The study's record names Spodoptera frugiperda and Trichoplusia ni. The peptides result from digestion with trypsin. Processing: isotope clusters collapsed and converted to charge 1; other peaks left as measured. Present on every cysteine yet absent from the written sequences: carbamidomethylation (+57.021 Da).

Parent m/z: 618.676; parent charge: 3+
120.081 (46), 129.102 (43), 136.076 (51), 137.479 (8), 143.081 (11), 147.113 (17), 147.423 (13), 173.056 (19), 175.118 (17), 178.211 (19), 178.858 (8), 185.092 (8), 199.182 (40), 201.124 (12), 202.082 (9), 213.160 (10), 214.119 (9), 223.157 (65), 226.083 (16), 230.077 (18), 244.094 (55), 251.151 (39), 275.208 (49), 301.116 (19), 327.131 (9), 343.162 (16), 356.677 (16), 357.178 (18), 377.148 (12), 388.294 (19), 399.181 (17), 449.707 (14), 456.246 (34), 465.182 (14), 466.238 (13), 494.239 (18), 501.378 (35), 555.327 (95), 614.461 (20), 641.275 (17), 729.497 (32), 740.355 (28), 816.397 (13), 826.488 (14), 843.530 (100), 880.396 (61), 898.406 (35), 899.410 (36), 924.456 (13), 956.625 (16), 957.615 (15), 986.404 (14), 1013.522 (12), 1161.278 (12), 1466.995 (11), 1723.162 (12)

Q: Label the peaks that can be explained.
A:
- y1, 147.11
- y2, 275.21
- y3, 388.29
- y4, 501.38
- y5, 614.46
- y6, 729.50
- y7, 843.53
- y8, 956.63
- b2, 173.06
- b3, 244.09
- b4, 357.18
- b5, 494.24
- b6, 641.28
- b8²⁺, 399.18
- b9, 898.41
- b9²⁺, 449.71
- y1-H2O, 129.10
- b3-H2O, 226.08
- b9-H2O, 880.40
- internal-ND-CO, 202.08
- internal-LH-CO, 223.16
- internal-ND, 230.08
- internal-LH, 251.15
- internal-LND, 343.16
- internal-LNDI, 456.25
- b9 iso1, 899.41

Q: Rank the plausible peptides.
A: DGALHM(+15.99)VGTLNDILIKK (99%)

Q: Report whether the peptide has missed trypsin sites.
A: 1, located after K16.

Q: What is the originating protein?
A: Importin-7 isoform X1 (LOC118279335, A0A9R0DII1, Spodoptera frugiperda), residues 432 to 448 (shared; other genes: 2).

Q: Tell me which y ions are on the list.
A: y1, y2, y3, y4, y5, y6, y7 and y8.

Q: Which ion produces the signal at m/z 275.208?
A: Assignment for m/z 275.208: y2, i.e. the last 2 residues (KK), charge 1+.